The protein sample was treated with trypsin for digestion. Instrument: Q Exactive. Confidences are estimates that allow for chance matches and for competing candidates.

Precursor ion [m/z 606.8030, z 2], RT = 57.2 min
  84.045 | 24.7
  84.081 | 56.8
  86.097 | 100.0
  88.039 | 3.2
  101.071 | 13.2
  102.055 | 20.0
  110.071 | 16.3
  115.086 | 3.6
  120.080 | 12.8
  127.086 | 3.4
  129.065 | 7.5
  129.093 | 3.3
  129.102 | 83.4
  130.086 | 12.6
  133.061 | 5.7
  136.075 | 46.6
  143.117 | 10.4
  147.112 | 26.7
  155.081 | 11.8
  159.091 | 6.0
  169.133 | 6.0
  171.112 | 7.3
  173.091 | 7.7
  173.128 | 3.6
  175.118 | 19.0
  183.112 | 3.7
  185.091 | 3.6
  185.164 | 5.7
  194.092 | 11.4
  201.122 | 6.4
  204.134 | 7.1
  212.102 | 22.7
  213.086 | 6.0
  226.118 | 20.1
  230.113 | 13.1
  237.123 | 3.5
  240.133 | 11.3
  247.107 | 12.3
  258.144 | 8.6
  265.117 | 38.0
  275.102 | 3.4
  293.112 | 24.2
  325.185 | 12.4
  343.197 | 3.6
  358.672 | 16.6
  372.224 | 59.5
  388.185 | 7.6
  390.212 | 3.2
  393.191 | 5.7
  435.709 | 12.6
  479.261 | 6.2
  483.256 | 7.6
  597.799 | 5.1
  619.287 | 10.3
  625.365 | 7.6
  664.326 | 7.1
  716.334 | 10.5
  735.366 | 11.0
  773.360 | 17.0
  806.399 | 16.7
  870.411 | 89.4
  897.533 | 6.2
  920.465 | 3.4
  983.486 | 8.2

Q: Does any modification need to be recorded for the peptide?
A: No modification to report.

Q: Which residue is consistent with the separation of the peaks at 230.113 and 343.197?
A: The residue mass of leucine or isoleucine (L/I) is 113.084, which matches the gap of 113.084.

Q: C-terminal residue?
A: R (arginine).

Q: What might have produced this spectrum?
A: QTLPGPPESMR 0.99

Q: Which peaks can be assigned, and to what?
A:
175.118: y1+
393.191: y3+
619.287: y5+
716.334: y6+
358.672: y6++
773.360: y7+
870.411: y8+
435.709: y8++
230.113: b2+
343.197: b3+
212.102: b2-H2O+
213.086: b2-NH3+
325.185: b3-H2O+
479.261: b5-H2O+
101.071: a1+
597.799: parent-H2O++
84.045: imm(E-H2O)
86.097: imm(L/I)
102.055: imm(E)

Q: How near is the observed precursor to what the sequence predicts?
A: Theory gives m/z 606.8057; the error is then -4.5 ppm.

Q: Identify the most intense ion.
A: For m/z 86.097, the assignment is imm(L/I): the immonium ion of leucine or isoleucine.

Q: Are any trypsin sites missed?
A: There are none.

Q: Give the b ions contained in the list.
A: b2 and b3.